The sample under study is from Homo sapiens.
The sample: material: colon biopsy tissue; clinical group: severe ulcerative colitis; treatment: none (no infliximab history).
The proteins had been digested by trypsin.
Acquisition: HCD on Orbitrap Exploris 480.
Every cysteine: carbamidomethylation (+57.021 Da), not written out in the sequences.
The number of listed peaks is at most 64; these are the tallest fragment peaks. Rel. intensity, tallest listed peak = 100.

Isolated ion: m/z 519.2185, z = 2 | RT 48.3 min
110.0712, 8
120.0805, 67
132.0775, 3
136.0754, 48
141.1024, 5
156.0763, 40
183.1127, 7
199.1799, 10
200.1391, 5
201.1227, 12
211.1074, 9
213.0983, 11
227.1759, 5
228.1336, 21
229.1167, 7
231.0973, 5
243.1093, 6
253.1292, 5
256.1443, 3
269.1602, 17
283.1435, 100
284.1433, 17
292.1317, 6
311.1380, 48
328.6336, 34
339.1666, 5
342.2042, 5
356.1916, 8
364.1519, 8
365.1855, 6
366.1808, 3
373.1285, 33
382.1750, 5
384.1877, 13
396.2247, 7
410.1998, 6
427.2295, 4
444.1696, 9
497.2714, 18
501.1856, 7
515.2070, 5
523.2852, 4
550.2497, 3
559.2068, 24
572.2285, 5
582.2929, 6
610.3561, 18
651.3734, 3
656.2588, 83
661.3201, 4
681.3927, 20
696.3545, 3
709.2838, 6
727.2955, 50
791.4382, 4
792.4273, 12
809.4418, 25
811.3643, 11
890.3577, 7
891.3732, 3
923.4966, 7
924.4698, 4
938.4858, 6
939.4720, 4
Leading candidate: FYAPWCGH [99%]
Intensity explained: 61%
Cleavages seen: 7 of 7
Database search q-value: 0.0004
Precursor neutral mass: 1036.422 Da
Specificity: one end was not made by the enzyme
Residues whose order the peaks leave open: none
Peak labels:
110.0712,imm(H)
120.0805,imm(F)
136.0754,imm(Y)
156.0763,y1
213.0983,y2
283.1435,a2
311.1380,b2
328.6336,y5²⁺
364.1519,y6²⁺
373.1285,y3
382.1750,b3
444.1696,internal PWC
515.2070,internal APWC
559.2068,y4
656.2588,y5
727.2955,y6
890.3577,y7